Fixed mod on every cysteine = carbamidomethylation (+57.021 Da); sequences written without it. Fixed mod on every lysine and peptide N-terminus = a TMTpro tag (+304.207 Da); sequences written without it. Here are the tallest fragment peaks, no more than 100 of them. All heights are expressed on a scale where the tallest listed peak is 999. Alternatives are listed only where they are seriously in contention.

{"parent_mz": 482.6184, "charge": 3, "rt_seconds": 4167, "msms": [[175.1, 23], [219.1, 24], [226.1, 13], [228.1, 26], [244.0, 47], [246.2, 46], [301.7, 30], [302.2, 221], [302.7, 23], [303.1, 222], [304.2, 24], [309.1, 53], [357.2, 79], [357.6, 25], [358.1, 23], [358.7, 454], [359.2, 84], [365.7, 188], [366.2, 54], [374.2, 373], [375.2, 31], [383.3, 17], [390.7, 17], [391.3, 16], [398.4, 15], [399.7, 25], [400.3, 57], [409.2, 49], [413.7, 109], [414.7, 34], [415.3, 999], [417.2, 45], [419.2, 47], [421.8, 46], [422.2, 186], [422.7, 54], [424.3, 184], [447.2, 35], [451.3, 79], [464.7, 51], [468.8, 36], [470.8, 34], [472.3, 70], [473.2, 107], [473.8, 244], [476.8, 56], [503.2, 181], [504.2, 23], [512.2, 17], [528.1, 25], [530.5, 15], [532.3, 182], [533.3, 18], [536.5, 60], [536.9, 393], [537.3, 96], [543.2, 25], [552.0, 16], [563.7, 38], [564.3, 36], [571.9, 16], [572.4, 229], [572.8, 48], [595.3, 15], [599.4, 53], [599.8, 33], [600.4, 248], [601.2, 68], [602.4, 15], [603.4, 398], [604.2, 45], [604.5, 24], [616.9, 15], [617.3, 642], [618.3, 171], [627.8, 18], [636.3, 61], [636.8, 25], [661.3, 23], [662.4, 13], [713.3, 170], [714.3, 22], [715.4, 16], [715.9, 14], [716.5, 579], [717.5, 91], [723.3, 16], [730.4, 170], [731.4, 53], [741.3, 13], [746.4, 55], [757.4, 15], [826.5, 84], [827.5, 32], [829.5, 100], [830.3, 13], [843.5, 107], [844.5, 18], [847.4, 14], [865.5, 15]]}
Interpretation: NLALLNEAGAR - high, 99%
Modifications: only the fixed ones | Elemental formula: C56[13C]7H109N17[15N]2O19 | Calculated mass: 1444.8323 Da | Error: +0.8 ppm | Intensity explained: 64% | Bonds covered: 10 of 10 | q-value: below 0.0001 | Source protein: Serine phosphatase RsbU, regulator of sigma subunit (KY5_5192, A0A291QEI0) | Taxon: Streptomyces formicae | Neutral mass: 1444.833 Da | Order not fixed by the main ion series: none
Labelled peaks: 175.1 (y1+), 246.2 (y2+), 303.1 (y3+), 374.2 (y4+), 503.2 (y5+), 617.3 (y6+), 309.1 (y6++), 730.4 (y7+), 365.7 (y7++), 843.5 (y8+), 422.2 (y8++), 419.2 (b1+), 532.3 (b2+), 603.4 (b3+), 302.2 (b3++), 716.5 (b4+), 829.5 (b5+), 415.3 (b5++), 536.9 (b7++), 572.4 (b8++), 228.1 (y2-H2O+), 713.3 (y7-NH3+), 413.7 (y8-NH3++ or y8-H2O++), 375.2 (y4+ isotope), 504.2 (y5+ isotope), 533.3 (b2+ isotope), 604.2 (b3+ isotope), 618.3 (y6+ isotope), 714.3 (y7-NH3+ isotope), 717.5 (b4+ isotope), 731.4 (y7+ isotope), 844.5 (y8+ isotope)

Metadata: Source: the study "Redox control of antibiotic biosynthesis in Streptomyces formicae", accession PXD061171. Origin (species): Streptomyces formicae. The sample: material: whole-cell biomass; medium: SFM agar; time: 5 days growth. Digestion: trypsin. Acquisition details: instrument Orbitrap Eclipse, fragmentation CID. MS2 resolution: low (0.5 m/z tolerance).